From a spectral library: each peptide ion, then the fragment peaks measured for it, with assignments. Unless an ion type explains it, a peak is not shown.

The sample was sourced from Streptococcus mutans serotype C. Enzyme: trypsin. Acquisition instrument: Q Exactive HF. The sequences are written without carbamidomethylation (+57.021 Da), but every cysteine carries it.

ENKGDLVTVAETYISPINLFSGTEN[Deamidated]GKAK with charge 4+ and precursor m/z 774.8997
218.150 17 y_2
228.135 16 internal IN
237.123 36 internal TY-28
265.117 45 internal TY
302.134 14 internal AET
325.185 45 internal PIN
403.265 63 y_4
420.212 17 b_8-18^2
469.750 18 b_9-18^2
518.291 58 y_5
647.330 15 y_6
730.383 14 y_7-18
738.367 14 b_7-18
738.883 56 y_14^2
782.403 60 y_15^2
805.401 54 y_8
838.945 14 y_16^2
839.430 78 b_8-18
857.429 52 b_8
892.443 78 y_9
920.472 36 y_17^2
956.493 17 b_9
1027.528 13 b_10
1039.503 100 y_10
1152.594 20 y_11
1266.620 41 y_12
1476.756 72 y_14
1563.782 50 y_15
Conf.: very high, 99%

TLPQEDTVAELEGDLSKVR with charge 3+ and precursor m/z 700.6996
175.119 37 y_1
187.144 100 a_2
215.138 17 b_2
274.187 8 y_2
355.161 26 internal PQE
470.191 28 internal PQED
489.315 13 y_4
602.397 27 y_5
608.833 10 y_11^2
774.447 71 y_7
830.925 13 y_15^2
903.488 72 y_8
938.439 15 b_9-17
943.470 23 y_17^2
1016.568 39 y_9
1145.615 28 y_10
1216.643 43 y_11
Conf.: very high, 99%

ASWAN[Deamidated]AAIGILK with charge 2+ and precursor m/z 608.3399
84.081 3 immonium K-17
86.097 21 immonium L/I
129.102 8 y_1-18
130.086 3 y_1-17
131.081 3 a_2
147.113 8 y_1
159.077 6 b_2
159.091 100 immonium W
246.124 7 internal SW-28
256.110 2 internal SW-18
260.197 9 y_2
274.119 7 internal SW
284.197 3 internal IGI
327.145 21 b_3-18
345.156 7 b_3
355.236 2 internal AIGI
371.192 2 internal N[Deamidated]AAI
373.281 2 y_3
398.182 2 b_4-18
430.302 15 y_4
520.792 4 y_10-17^2
543.386 7 y_5
614.421 12 y_6
685.459 10 y_7
800.487 48 y_8
871.523 43 y_9
1057.607 3 y_10
Conf.: very high, 99%